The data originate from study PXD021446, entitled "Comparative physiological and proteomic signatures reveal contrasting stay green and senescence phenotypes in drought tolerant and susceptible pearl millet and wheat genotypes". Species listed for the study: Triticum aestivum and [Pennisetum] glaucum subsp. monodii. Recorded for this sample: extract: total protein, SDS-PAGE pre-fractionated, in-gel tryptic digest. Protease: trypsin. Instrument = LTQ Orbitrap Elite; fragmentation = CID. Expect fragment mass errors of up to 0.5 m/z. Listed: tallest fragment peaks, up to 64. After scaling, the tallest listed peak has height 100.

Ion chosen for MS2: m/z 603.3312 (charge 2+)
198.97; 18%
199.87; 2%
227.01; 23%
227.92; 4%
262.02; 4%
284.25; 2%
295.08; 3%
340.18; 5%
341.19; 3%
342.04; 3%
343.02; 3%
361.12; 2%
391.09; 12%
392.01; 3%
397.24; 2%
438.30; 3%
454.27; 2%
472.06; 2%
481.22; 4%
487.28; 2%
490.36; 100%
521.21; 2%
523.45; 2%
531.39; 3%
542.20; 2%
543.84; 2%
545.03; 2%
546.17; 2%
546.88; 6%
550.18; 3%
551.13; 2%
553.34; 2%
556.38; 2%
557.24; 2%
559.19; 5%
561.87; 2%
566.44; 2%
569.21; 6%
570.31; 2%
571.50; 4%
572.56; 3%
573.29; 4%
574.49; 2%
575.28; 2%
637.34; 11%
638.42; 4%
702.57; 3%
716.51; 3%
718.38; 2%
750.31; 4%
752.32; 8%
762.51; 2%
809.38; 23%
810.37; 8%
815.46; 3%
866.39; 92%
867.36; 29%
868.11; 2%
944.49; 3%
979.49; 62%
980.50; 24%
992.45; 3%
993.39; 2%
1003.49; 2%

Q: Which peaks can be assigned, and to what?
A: y2 +SR = 262.02; y3 +E = 391.09; y5 +FV = 637.34; y6 +D = 752.32; y7 +G = 809.38; y8 +G = 866.39; y9 +I = 979.49; y10++ +L = 546.88; b2 +LL = 227.01; b3 +I = 340.18; b4 +G = 397.24; b5 +G = 454.27; b6 +D = 569.21; b7 +F = 716.51; b8 +V = 815.46; b9 +E = 944.49; y4 or y9++ = 490.36; y3 isotope = 392.01; b6 isotope = 570.31; y5 isotope = 638.42; y7 isotope = 810.37; y8 isotope = 867.36; y9 isotope = 980.50

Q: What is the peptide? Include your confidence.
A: LLIGGDFVESR [99%]